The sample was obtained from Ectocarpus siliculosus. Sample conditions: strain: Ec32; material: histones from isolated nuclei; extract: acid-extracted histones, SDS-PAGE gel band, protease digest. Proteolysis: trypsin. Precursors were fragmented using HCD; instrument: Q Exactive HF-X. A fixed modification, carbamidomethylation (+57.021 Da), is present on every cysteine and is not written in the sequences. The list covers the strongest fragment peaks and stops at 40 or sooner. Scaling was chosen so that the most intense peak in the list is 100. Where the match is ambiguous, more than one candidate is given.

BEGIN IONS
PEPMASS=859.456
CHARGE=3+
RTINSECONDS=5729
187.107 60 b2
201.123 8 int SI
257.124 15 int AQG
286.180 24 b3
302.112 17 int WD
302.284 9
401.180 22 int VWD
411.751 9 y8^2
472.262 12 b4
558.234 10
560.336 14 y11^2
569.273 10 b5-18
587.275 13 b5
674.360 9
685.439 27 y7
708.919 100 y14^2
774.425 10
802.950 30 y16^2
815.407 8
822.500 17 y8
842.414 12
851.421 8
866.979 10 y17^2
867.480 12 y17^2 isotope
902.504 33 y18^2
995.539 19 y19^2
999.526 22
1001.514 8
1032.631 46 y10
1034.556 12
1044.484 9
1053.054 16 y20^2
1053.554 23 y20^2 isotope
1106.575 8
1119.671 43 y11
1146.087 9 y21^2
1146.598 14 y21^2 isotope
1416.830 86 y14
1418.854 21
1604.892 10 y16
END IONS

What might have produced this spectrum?
1. SVVWDWAQGMPSISPLHGLGVALR (confidence 99%)